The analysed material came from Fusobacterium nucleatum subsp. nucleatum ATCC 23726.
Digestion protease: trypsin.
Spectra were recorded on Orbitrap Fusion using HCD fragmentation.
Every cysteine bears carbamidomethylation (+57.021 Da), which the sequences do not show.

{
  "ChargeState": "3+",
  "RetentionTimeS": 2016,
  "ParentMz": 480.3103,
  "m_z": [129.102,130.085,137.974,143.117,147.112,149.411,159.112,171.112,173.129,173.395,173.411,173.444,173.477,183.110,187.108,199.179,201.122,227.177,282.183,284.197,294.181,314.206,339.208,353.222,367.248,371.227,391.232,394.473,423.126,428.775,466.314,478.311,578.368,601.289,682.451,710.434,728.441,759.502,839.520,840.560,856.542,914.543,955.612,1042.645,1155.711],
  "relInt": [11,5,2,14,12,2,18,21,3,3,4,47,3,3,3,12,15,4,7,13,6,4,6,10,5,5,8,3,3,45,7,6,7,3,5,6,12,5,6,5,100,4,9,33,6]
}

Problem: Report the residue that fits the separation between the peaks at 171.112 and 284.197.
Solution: With a residue mass of 113.084, leucine or isoleucine (L/I) matches the gap of 113.085.

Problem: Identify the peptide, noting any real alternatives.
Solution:
1. LGIISVPLRVPFK [0.99]

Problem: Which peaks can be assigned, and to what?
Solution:
mz,ion
129.10,y1-H2O
130.09,y1-NH3
143.12,a2
147.11,y1
159.11,int(SV-CO)
171.11,b2
173.13,int(IS-CO)
187.11,int(SV)
199.18,int(II-CO)
201.12,int(IS)
227.18,int(II)
284.20,b3
294.18,y2
314.21,int(IIS)
367.25,int(PLR)
371.23,int(GIIS)
391.23,y3
428.78,y7 2+
466.31,b9-H2O 2+
478.31,y8 2+
578.37,y10 2+
710.43,int(PLRVPF)
839.52,y7-NH3
856.54,y7
955.61,y8
1042.65,y9

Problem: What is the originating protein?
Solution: Dipeptide epimerase (catB, D5RB80), residues 26 to 38.

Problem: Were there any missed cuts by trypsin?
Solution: 1: after R9.